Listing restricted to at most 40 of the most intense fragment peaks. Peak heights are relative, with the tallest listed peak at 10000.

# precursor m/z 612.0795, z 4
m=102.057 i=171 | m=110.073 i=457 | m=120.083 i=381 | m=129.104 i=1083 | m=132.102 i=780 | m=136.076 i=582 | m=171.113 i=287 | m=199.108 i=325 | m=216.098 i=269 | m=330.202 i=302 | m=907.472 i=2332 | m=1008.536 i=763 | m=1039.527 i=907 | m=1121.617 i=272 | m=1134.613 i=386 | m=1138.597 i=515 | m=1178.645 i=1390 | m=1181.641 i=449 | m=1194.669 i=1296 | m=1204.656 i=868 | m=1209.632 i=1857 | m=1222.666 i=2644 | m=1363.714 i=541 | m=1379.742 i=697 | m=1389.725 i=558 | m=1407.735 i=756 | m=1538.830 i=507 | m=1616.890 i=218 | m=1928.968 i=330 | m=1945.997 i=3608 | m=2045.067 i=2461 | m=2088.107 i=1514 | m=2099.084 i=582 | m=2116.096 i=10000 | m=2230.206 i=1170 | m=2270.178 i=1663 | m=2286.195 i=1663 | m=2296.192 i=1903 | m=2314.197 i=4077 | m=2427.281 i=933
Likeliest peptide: SQLHRGLDARPEVTRNDVAPTL (fairly high)
Mods: none; Molecular formula: C103H173N35O34; Explained intensity: 64%; Backbone bonds with an ion: 7 of 21; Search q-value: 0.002; Taxon: Mus musculus; Precursor neutral mass: 2444.289 Da; Stretches of unproven order: S1-Q2, L3-D8, A9-R10, P11-D17, P20-T21
Peak labels:
| m/z | ion |
|---|---|
| 110.07 | immonium H |
| 132.10 | y1+ |
| 171.11 | int(GL) |
| 199.11 | int(PT) |
| 216.10 | b2+ |
| 330.20 | y3+ |
| 907.47 | b8+ |
| 1134.61 | b10+ |
| 1538.83 | y14+ |
| 1928.97 | b17-NH3+ |
| 1946.00 | b17+ |
| 2045.07 | b18+ |
| 2088.11 | a19+ |
| 2099.08 | b19-NH3+ |
| 2116.10 | b19+ |
| 2230.21 | y20+ |
| 2286.20 | a21+ |
| 2296.19 | b21-H2O+ |
| 2314.20 | b21+ |

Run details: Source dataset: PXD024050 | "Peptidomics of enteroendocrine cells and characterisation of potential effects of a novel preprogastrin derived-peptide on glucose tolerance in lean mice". The sample comes from Mus musculus. FACS-sorted cells or tissue homogenised in 6 M guanidine HCl, 80% acetonitrile precipitation, HLB µElution SPE, reduction and alkylation; nano-flow LC-MS/MS on Q Exactive Plus, data-dependent acquisition, PEAKS identification. No protease digestion was performed before the peptides were measured.